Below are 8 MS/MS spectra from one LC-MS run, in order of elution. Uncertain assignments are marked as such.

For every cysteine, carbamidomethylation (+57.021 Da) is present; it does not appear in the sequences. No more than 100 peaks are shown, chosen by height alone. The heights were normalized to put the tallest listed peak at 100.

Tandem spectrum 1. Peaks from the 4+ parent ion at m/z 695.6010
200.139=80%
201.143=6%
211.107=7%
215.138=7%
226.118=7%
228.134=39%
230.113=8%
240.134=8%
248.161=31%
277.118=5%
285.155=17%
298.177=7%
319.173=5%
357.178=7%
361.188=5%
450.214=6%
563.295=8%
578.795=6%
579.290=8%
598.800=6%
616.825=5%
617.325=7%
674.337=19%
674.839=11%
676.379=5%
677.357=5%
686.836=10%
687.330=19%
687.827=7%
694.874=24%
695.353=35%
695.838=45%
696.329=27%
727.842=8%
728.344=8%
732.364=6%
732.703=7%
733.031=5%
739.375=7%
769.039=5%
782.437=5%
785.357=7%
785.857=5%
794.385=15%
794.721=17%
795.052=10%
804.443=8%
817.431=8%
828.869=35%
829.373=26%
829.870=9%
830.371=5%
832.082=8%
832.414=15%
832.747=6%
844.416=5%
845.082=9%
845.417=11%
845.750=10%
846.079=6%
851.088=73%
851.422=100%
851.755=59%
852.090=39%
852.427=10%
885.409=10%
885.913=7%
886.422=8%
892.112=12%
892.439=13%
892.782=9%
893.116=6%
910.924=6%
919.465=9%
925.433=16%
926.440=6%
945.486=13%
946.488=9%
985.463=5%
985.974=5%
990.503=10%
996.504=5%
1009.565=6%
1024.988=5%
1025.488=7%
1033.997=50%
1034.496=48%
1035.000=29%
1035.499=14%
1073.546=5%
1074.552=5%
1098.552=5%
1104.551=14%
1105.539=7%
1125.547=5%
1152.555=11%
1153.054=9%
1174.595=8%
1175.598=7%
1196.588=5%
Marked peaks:
* 200.139 = a2
* 201.143 = a2 13C
* 211.107 = b2-NH3
* 228.134 = b2
* 248.161 = y2
* 285.155 = b3
* 298.177 = internal PSL
* 357.178 = internal GLGE
* 361.188 = y6-H2O(2+)
* 598.800 = y10(2+)
* 695.353 = p(4+)
* 727.842 = y12(2+)
* 728.344 = y12(2+) 13C
* 732.364 = y19(3+)
* 732.703 = y19(3+) 13C
* 733.031 = y19(3+) 13C2
* 739.375 = y6
* 785.357 = y13(2+)
* 785.857 = y13(2+) 13C
* 794.385 = y21(3+)
* 794.721 = y21(3+) 13C
* 795.052 = y21(3+) 13C2
* 828.869 = y14(2+)
* 829.373 = y14(2+) 13C
* 829.870 = y14(2+) 13C2
* 830.371 = y14(2+) 13C3
* 832.082 = y22(3+)
* 832.414 = y22(3+) 13C
* 832.747 = y22(3+) 13C2
* 844.416 = b23(3+)
* 851.088 = y23(3+)
* 851.422 = y23(3+) 13C
* 851.755 = y23(3+) 13C2
* 852.090 = y23(3+) 13C3
* 885.409 = y15(2+)
* 885.913 = y15(2+) 13C
* 886.422 = y15(2+) 13C2
* 985.463 = y17(2+)
* 996.504 = y8
* 1009.565 = b10
* 1024.988 = y18-H2O(2+)
* 1025.488 = y18-NH3(2+)
* 1033.997 = y18(2+)
* 1034.496 = y18(2+) 13C
* 1035.000 = y18(2+) 13C2
* 1035.499 = y18(2+) 13C3
* 1125.547 = y9
* 1196.588 = y10
First choice: NLGLGEKPSLISDEEAEEKYRGDTK via the M+1 peak
Confidence: 0.99
Formula: C118H192N32O45; Calculated mass: 2777.3719 Da; Residues whose order the peaks leave open: N1-L2, G5-E6, S9-L10, E18-K19, Y20-D23, T24-K25

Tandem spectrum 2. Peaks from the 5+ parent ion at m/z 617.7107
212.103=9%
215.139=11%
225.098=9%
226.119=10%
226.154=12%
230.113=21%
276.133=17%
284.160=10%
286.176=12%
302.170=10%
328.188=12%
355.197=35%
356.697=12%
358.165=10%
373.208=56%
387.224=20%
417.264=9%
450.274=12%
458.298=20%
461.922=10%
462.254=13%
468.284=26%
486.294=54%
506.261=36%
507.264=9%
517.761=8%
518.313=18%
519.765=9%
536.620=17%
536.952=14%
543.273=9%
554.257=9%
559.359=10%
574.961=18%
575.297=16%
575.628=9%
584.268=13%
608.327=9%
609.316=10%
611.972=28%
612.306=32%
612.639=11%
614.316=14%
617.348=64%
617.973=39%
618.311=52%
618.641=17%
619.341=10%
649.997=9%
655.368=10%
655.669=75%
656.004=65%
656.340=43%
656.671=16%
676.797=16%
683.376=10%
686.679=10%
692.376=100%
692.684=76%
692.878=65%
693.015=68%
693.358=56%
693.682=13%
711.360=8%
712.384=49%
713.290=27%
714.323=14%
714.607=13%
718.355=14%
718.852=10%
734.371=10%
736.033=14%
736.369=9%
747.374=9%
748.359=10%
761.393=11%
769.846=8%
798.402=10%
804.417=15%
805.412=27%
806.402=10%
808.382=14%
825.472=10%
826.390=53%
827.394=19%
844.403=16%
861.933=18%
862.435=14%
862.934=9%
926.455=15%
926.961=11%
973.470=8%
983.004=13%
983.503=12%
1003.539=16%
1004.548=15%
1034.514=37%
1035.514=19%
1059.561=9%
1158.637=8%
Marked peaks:
* 212.103 = internal TAG-H2O
* 230.113 = internal TAG
* 328.188 = y5(2+)
* 356.697 = y6(2+)
* 417.264 = y3
* 461.922 = y12(3+)
* 462.254 = y12(3+) 13C
* 518.313 = y4
* 536.620 = y14(3+)
* 536.952 = y14(3+) 13C
* 574.961 = y15(3+)
* 575.297 = y15(3+) 13C
* 575.628 = y15(3+) 13C2
* 584.268 = b6-H2O
* 655.368 = y5
* 655.669 = y17(3+)
* 656.004 = y17(3+) 13C
* 656.340 = y17(3+) 13C2
* 656.671 = y17(3+) 13C3
* 683.376 = y12-H2O(2+)
* 692.376 = y12(2+)
* 692.878 = y12(2+) 13C
* 712.384 = y6
* 747.374 = y19(3+)
* 804.417 = y14(2+)
* 825.472 = y7
* 826.390 = b8-H2O
* 827.394 = b8-H2O 13C
* 844.403 = b8
* 861.933 = y15(2+)
* 862.435 = y15(2+) 13C
* 862.934 = y15(2+) 13C2
* 926.455 = y16(2+)
* 926.961 = y16(2+) 13C
* 973.470 = b9-H2O
* 983.004 = y17(2+)
* 983.503 = y17(2+) 13C
* 1059.561 = y9
* 1158.637 = y10
First choice: ETAGKDELFQLEDSHPQVSFIGHTNKR via the M+1 peak
Confidence: 0.99
Formula: C134H207N39O45; Calculated mass: 3082.5108 Da; Residues whose order the peaks leave open: E1-L8, F9-Q10, S14-H15, P16-Q17, S19-F20, N25-R27

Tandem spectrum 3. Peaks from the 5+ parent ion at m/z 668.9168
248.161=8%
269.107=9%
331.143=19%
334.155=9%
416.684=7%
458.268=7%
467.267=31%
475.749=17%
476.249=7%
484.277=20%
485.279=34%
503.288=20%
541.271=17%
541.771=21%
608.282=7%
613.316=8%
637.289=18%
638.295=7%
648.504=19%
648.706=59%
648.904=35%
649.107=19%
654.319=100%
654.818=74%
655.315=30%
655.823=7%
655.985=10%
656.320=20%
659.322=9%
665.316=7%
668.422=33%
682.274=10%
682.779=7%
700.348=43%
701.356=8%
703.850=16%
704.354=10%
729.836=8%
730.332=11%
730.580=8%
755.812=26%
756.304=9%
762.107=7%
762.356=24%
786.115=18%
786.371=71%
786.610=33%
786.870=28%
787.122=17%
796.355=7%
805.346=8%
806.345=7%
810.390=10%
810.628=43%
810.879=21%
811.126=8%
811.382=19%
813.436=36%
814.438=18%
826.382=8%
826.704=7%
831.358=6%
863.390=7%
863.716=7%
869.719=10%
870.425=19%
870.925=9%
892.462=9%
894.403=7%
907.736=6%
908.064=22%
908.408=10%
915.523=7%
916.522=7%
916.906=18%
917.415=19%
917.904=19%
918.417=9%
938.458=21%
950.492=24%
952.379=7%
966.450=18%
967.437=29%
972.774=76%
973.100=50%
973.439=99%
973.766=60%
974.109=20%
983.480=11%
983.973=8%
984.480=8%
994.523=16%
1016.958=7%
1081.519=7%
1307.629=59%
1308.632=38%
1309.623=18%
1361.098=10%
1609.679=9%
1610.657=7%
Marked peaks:
* 248.161 = y2
* 475.749 = y8(2+)
* 476.249 = y8(2+) 13C
* 503.288 = b5-H2O
* 541.271 = y9(2+)
* 541.771 = y9(2+) 13C
* 608.282 = internal PEMHL
* 613.316 = y5
* 648.504 = y27(5+)
* 648.706 = y27(5+) 13C
* 648.904 = y27(5+) 13C2
* 649.107 = y27(5+) 13C3
* 654.319 = y11(2+)
* 654.818 = y11(2+) 13C
* 655.315 = y11(2+) 13C2
* 655.823 = y11(2+) 13C3
* 655.985 = y16(3+)
* 656.320 = y16(3+) 13C
* 659.322 = internal PEWFV
* 665.316 = p-NH3(5+)
* 700.348 = y6
* 701.356 = y6 13C
* 703.850 = y12(2+)
* 704.354 = y12(2+) 13C
* 813.436 = y7
* 814.438 = y7 13C
* 870.425 = y14(2+)
* 870.925 = y14(2+) 13C
* 950.492 = y8
* 967.437 = b16(2+)
* 972.774 = y24(3+)
* 973.100 = y24(3+) 13C
* 973.439 = y24(3+) 13C2
* 973.766 = y24(3+) 13C3
* 983.480 = y16(2+)
* 983.973 = y16(2+) 13C
* 984.480 = y16(2+) 13C2
* 1016.958 = b17(2+)
* 1081.519 = y9
* 1307.629 = y11
* 1308.632 = y11 13C
First choice: TPPKPVDEDEEHPEWFVPEMHLSTYTTK via the M+1 peak
Confidence: 0.90
Formula: C151H219N35O49S; Calculated mass: 3338.5442 Da; Residues whose order the peaks leave open: P2-K4, P5-H12, P13-E14, W15-F16, P18-E19, T24-T26, T27-K28

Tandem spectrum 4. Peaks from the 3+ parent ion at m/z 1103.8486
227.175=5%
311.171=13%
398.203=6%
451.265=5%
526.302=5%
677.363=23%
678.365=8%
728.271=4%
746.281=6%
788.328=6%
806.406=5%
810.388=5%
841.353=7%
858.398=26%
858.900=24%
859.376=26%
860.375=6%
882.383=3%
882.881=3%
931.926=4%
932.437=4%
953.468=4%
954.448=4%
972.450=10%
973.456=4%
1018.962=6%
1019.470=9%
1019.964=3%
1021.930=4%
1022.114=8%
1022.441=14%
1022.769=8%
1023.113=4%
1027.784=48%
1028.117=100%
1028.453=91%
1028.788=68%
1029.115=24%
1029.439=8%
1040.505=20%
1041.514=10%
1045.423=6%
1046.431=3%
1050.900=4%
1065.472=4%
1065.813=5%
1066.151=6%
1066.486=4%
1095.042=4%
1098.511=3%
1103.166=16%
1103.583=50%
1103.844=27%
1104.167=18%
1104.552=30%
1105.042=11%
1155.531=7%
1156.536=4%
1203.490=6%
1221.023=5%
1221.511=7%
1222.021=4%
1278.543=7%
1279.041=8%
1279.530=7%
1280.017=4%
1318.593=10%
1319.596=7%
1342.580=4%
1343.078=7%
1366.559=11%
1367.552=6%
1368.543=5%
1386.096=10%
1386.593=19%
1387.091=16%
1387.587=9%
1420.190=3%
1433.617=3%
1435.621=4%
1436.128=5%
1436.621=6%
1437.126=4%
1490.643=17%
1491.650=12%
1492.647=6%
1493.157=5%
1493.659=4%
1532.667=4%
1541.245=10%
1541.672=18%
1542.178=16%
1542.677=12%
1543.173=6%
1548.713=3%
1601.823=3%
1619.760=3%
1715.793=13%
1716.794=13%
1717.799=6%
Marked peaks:
* 227.175 = b2
* 311.171 = internal PNV
* 398.203 = internal PNVS
* 451.265 = y3
* 526.302 = internal PNVSK
* 677.363 = y5
* 678.365 = y5 13C
* 806.406 = y6
* 858.398 = y14(2+)
* 858.900 = y14(2+) 13C
* 931.926 = y15(2+)
* 953.468 = y7
* 1018.962 = y17(2+)
* 1019.470 = y17(2+) 13C
* 1019.964 = y17(2+) 13C2
* 1027.784 = y26(3+)
* 1028.117 = y26(3+) 13C
* 1028.453 = y26(3+) 13C2
* 1028.788 = y26(3+) 13C3
* 1040.505 = y8
* 1041.514 = y8 13C
* 1155.531 = y9
* 1156.536 = y9 13C
* 1221.023 = y20(2+)
* 1278.543 = y21(2+)
* 1279.041 = y21(2+) 13C
* 1318.593 = y10
* 1319.596 = y10 13C
* 1342.580 = y22(2+)
* 1343.078 = y22(2+) 13C
* 1386.096 = y23(2+)
* 1386.593 = y23(2+) 13C
* 1387.091 = y23(2+) 13C2
* 1387.587 = y23(2+) 13C3
* 1433.617 = y11
* 1435.621 = y24(2+)
* 1436.128 = y24(2+) 13C
* 1436.621 = y24(2+) 13C2
* 1437.126 = y24(2+) 13C3
* 1490.643 = y12
* 1491.650 = y12 13C
* 1492.647 = y12 13C2
* 1493.659 = y12 13C3
* 1532.667 = y26-NH3(2+)
* 1715.793 = y14
* 1716.794 = y14 13C
* 1717.799 = y14 13C2
First choice: LLPNVSKDCEDSSFPKGDYDSFEPELYR via the M+2 peak
Confidence: 0.95
Formula: C146H215N35O51S; Calculated mass: 3306.5027 Da; Residues whose order the peaks leave open: P3-N4, C9-D11, P15-K16, P24-E25, L26-R28

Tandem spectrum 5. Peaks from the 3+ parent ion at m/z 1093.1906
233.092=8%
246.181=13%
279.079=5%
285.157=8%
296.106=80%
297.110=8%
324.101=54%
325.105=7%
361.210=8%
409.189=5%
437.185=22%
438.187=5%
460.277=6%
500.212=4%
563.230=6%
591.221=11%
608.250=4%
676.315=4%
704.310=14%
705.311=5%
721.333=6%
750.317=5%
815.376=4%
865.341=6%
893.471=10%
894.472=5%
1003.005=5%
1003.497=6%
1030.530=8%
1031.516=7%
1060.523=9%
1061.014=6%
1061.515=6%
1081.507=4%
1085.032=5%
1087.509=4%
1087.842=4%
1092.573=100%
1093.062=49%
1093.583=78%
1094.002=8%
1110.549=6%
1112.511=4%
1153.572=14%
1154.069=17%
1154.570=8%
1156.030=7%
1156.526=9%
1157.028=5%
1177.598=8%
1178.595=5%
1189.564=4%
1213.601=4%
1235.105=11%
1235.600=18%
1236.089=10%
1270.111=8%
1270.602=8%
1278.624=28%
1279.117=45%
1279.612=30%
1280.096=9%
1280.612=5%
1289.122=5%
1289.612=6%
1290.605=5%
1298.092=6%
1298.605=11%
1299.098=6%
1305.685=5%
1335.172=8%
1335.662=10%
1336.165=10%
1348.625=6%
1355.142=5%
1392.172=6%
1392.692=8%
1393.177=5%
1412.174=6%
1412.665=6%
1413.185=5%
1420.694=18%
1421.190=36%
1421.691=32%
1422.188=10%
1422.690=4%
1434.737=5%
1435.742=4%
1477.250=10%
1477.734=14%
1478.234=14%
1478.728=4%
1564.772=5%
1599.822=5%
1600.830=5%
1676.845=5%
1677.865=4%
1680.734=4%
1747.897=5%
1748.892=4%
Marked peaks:
* 246.181 = y2
* 285.157 = internal IGN
* 296.106 = a2
* 297.110 = a2 13C
* 324.101 = b2
* 325.105 = b2 13C
* 361.210 = y3
* 409.189 = a3
* 437.185 = b3
* 438.187 = b3 13C
* 460.277 = y4
* 591.221 = b5-NH3
* 608.250 = b5
* 704.310 = b6-NH3
* 705.311 = b6-NH3 13C
* 721.333 = b6
* 893.471 = y8
* 894.472 = y8 13C
* 1003.005 = y17(2+)
* 1030.530 = y9
* 1060.523 = y18(2+)
* 1153.572 = y20(2+)
* 1154.069 = y20(2+) 13C
* 1154.570 = y20(2+) 13C2
* 1177.598 = y10
* 1178.595 = y10 13C
* 1235.105 = y21(2+)
* 1235.600 = y21(2+) 13C
* 1270.111 = y22-NH3(2+)
* 1270.602 = y22-NH3(2+) 13C
* 1278.624 = y22(2+)
* 1279.117 = y22(2+) 13C
* 1279.612 = y22(2+) 13C2
* 1305.685 = y11
* 1335.172 = y23(2+)
* 1335.662 = y23(2+) 13C
* 1336.165 = y23(2+) 13C2
* 1392.172 = y24(2+)
* 1412.174 = y25-NH3(2+)
* 1412.665 = y25-NH3(2+) 13C
* 1420.694 = y25(2+)
* 1421.190 = y25(2+) 13C
* 1421.691 = y25(2+) 13C2
* 1422.188 = y25(2+) 13C3
* 1434.737 = y12
* 1435.742 = y12 13C
* 1477.250 = y26(2+)
* 1676.845 = y14
* 1747.897 = y15
* 1748.892 = y15 13C
First choice: CYIGNLSYSVDEQALEEKFHGYNVVDVK via the M+1 peak
Confidence: 0.99
Formula: C146H218N36O48S; Calculated mass: 3275.5445 Da; Residues whose order the peaks leave open: C1-Y2, S9-V10, E12-Q13, L15-E16, G21-V24, V27-K28

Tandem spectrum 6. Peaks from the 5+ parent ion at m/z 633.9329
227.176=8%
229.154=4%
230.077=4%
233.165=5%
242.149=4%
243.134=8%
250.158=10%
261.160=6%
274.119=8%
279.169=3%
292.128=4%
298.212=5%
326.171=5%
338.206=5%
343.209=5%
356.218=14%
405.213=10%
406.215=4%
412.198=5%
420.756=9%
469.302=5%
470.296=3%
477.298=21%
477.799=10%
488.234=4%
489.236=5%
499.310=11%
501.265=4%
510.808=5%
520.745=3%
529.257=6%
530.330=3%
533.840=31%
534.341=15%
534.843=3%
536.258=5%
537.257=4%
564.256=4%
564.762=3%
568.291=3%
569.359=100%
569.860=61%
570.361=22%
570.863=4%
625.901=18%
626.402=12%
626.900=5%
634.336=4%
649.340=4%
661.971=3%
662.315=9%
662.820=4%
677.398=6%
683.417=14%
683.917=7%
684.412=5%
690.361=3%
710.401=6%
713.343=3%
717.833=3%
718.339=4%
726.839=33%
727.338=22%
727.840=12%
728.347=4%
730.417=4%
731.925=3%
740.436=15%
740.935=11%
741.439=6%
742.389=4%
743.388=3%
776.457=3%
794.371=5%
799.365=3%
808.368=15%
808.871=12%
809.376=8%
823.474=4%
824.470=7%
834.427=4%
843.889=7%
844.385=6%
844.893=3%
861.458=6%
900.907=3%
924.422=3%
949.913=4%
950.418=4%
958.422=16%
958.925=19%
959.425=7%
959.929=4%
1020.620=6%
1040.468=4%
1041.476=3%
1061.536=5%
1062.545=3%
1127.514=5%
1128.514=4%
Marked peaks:
* 227.176 = internal LL
* 230.077 = internal ND
* 233.165 = a2
* 250.158 = y4(2+)
* 261.160 = b2
* 298.212 = internal IAL
* 326.171 = internal PVQ[Deamidated]
* 343.209 = y3
* 420.756 = y7(2+)
* 477.298 = y8(2+)
* 477.799 = y8(2+) 13C
* 489.236 = internal PVQ[Deamidated]Y
* 499.310 = y4
* 501.265 = a4
* 520.745 = b8(2+)
* 529.257 = b4
* 533.840 = y9(2+)
* 534.341 = y9(2+) 13C
* 534.843 = y9(2+) 13C2
* 564.256 = b9(2+)
* 564.762 = b9(2+) 13C
* 569.359 = y10(2+)
* 569.860 = y10(2+) 13C
* 570.361 = y10(2+) 13C2
* 570.863 = y10(2+) 13C3
* 625.901 = y11(2+)
* 626.402 = y11(2+) 13C
* 626.900 = y11(2+) 13C2
* 662.315 = b11(2+)
* 662.820 = b11(2+) 13C
* 683.417 = y12(2+)
* 683.917 = y12(2+) 13C
* 710.401 = y6-NH3
* 717.833 = b12-H2O(2+)
* 718.339 = b12-H2O(2+) 13C
* 726.839 = b12(2+)
* 727.338 = b12(2+) 13C
* 727.840 = b12(2+) 13C2
* 728.347 = b12(2+) 13C3
* 731.925 = y13-NH3(2+)
* 740.436 = y13(2+)
* 740.935 = y13(2+) 13C
* 741.439 = y13(2+) 13C2
* 799.365 = b13-H2O(2+)
* 808.368 = b13(2+)
* 808.871 = b13(2+) 13C
* 809.376 = b13(2+) 13C2
* 823.474 = y7-NH3
* 843.889 = b14(2+)
* 844.385 = b14(2+) 13C
* 844.893 = b14(2+) 13C2
* 900.907 = b15(2+)
* 949.913 = b16-NH3(2+)
* 950.418 = b16-NH3(2+) 13C
* 958.422 = b16(2+)
* 958.925 = b16(2+) 13C
* 959.425 = b16(2+) 13C2
* 959.929 = b16(2+) 13C3
* 1040.468 = b8
* 1041.476 = b8 13C
* 1127.514 = b9
* 1128.514 = b9 13C
First choice: IFMHPNYHSPVQ[Deamidated]YANDIALLLLDRPAR
Confidence: 0.98
Formula: C145H221N39O39S; Calculated mass: 3164.6230 Da; Residues whose order the peaks leave open: I1-F2, M3-H4, P5-H8, P10-V11, L21-D23, P25-R27

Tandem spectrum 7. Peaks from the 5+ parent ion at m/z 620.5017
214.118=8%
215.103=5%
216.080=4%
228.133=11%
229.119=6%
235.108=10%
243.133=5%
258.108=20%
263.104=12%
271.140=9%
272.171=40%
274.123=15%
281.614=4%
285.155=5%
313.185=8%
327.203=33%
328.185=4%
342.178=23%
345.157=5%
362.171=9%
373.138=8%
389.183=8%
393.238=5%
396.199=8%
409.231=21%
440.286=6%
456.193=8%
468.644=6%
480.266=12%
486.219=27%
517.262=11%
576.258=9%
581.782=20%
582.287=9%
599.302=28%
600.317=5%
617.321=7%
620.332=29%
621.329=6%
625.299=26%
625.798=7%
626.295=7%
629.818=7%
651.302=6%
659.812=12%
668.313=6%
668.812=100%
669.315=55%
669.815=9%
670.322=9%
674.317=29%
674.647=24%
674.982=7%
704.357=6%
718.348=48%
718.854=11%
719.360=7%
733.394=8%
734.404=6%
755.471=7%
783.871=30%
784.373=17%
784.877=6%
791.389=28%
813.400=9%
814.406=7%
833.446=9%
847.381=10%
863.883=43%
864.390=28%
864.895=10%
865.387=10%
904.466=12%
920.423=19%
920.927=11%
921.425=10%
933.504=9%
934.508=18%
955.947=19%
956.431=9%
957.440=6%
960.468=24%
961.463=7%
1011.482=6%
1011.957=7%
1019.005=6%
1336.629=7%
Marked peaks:
* 215.103 = internal VD
* 228.133 = internal VQ
* 229.119 = b2
* 235.108 = internal DF-CO
* 243.133 = internal EL
* 258.108 = internal GEA
* 263.104 = internal DF
* 272.171 = y2
* 274.123 = internal LC
* 313.185 = internal QAL
* 328.185 = internal IVD
* 345.157 = internal ALC
* 362.171 = internal VDF
* 373.138 = internal DGEA
* 396.199 = y7(2+)
* 409.231 = y3
* 480.266 = y4
* 486.219 = b5
* 517.262 = y9(2+)
* 576.258 = y15(3+)
* 581.782 = y10(2+)
* 582.287 = y10(2+) 13C
* 599.302 = b6
* 617.321 = y5
* 625.299 = y11(2+)
* 625.798 = y11(2+) 13C
* 626.295 = y11(2+) 13C2
* 659.812 = y12-H2O(2+)
* 668.812 = y12(2+)
* 669.315 = y12(2+) 13C
* 669.815 = y12(2+) 13C2
* 670.322 = y12(2+) 13C3
* 704.357 = y6
* 718.348 = y13(2+)
* 718.854 = y13(2+) 13C
* 719.360 = y13(2+) 13C2
* 783.871 = y14(2+)
* 784.373 = y14(2+) 13C
* 784.877 = y14(2+) 13C2
* 791.389 = y7
* 813.400 = b8
* 814.406 = b8 13C
* 863.883 = y15(2+)
* 864.390 = y15(2+) 13C
* 864.895 = y15(2+) 13C2
* 904.466 = y8
* 920.423 = y16(2+)
* 920.927 = y16(2+) 13C
* 921.425 = y16(2+) 13C2
* 955.947 = y17(2+)
* 960.468 = b9
* 961.463 = b9 13C
* 1336.629 = y12
First choice: LDGEAIVDFVQALCMVSSEELSSHAHPR via the M+1 peak
Confidence: 0.99
Formula: C132H209N37O45S2; Calculated mass: 3096.4645 Da; Residues whose order the peaks leave open: L1-D2, G3-A5, V7-D8, V10-Q11, P27-R28

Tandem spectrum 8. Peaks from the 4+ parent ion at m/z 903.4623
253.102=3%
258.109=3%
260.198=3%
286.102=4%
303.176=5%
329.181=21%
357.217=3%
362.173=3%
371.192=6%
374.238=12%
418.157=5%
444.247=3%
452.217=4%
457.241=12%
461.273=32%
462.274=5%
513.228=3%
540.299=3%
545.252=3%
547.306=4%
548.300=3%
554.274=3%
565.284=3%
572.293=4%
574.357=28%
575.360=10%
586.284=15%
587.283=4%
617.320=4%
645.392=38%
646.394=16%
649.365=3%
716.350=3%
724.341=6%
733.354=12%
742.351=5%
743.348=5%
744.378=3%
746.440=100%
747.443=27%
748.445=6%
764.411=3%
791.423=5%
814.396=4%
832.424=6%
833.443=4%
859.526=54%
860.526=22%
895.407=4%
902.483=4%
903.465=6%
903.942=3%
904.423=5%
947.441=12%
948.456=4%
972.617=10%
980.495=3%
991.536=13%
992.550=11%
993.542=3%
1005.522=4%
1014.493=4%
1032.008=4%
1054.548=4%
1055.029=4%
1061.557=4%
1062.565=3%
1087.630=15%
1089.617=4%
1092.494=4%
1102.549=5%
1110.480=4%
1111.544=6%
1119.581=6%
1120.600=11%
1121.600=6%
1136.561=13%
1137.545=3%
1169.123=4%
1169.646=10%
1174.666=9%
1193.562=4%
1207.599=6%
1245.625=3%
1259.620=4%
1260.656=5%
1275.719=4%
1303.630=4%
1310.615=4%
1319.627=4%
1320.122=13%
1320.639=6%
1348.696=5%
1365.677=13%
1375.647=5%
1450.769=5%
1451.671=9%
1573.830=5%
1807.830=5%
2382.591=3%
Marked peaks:
* 258.109 = internal QE
* 260.198 = y2
* 329.181 = b3
* 357.217 = y3-NH3
* 362.173 = internal FVD
* 371.192 = internal IQE
* 374.238 = y3
* 418.157 = internal NTSD
* 444.247 = y4-NH3
* 457.241 = b4
* 461.273 = y4
* 462.274 = y4 13C
* 574.357 = y5
* 575.360 = y5 13C
* 586.284 = b5
* 587.283 = b5 13C
* 645.392 = y6
* 646.394 = y6 13C
* 733.354 = b6
* 746.440 = y7
* 747.443 = y7 13C
* 748.445 = y7 13C2
* 814.396 = b7-H2O
* 832.424 = b7
* 859.526 = y8
* 860.526 = y8 13C
* 903.465 = p(4+)
* 947.441 = b8
* 972.617 = y9
* 1087.630 = y10
* 1092.494 = b9-H2O
* 1102.549 = b20-H2O(2+)
* 1111.544 = b20(2+)
* 1169.646 = y23(2+)
* 1174.666 = y11
* 1275.719 = y12
* 1320.122 = b24(2+)
First choice: SQIQEFVDYYGTAGVQ[Deamidated]HIALNTSDIITAISNLK
Confidence: 0.70
Alternatives: SQIQEFVDYYGTAGVQHIALN[Deamidated]TSDIITAISNLK - 0.15; other - 0.15

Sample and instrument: Taxonomy: Nematostella vectensis. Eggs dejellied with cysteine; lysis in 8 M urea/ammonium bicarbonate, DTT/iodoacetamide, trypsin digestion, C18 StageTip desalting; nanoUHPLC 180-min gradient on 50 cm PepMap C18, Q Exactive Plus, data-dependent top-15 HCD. Enzyme: trypsin. MS2 fragmentation method: HCD.